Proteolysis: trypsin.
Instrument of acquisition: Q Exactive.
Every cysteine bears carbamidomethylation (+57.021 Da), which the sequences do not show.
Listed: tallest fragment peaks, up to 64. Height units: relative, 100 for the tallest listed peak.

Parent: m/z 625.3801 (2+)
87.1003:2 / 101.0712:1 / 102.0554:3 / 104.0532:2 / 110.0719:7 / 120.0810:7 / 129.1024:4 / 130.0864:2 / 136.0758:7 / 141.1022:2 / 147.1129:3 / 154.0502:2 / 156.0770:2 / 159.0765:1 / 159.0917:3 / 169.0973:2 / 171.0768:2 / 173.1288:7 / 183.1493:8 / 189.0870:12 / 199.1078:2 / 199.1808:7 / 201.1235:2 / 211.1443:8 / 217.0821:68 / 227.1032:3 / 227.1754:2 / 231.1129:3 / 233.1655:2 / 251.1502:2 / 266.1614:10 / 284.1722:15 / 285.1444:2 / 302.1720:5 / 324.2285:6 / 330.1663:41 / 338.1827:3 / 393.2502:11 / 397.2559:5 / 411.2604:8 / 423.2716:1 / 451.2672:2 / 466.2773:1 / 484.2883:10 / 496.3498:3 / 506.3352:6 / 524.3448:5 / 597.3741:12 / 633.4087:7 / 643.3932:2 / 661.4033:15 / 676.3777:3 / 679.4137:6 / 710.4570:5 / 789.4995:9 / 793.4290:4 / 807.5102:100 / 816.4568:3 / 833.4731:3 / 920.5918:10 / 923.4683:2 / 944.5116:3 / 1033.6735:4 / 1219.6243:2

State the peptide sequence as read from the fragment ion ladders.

Precursor neutral mass is 1248.746 Da (m/z 625.3801, charge state 2+).

Here is the y series, read from the C-terminus and starting from water plus a proton (19.018):
y1 147.1129: +128.0951 = K
y2 284.1722: +137.0593 = H
y3 397.2559: +113.0837 = L/I
y4 484.2883: +87.0324 = S
y5 597.3741: +113.0858 = L/I
y6 710.4570: +113.0829 = L/I
y7 807.5102: +97.0532 = P
y8 920.5918: +113.0816 = L/I
y9 1033.6735: +113.0817 = L/I
Step from the final y ion to the whole peptide (MH+): 216.08 = a mass that would fit D + T, or E + S

The b series goes from the N-terminus, and its starting value is a proton (1.007):
b2 217.0821: +216.0748 = a mass that would fit D + T, or E + S
b3 330.1663: +113.0842 = L/I

Combined: [216.0748]LLPLLSLHK. These steps give only the mass of each gap. L stands for leucine or isoleucine, which have the same mass.

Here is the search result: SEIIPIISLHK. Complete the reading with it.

Gap 216.0748 -> SE (216.075)
Calculated mass 1248.744 Da; observed 1248.746 Da.

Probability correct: 0.99
Ion assignments:
immonium E	102.0554
immonium H	110.0719
y1-H2O	129.1024
y1-NH3	130.0864
y1	147.1129
int. IS-CO	173.1288
int. IP-CO	183.1493
a2	189.0870
int. II-CO	199.1808
int. IS	201.1235
int. IP	211.1443
b2	217.0821
int. II	227.1754
int. LH	251.1502
y2-H2O	266.1614
y2	284.1722
a3	302.1720
int. IIP	324.2285
b3	330.1663
int. SLH	338.1827
y3	397.2559
int. PIIS	411.2604
int. ISLH	451.2672
y4-H2O	466.2773
y4	484.2883
int. PIISL	524.3448
y5	597.3741
int. PIISLH	661.4033
y6	710.4570
y7-H2O	789.4995
y7	807.5102
y8	920.5918
y9	1033.6735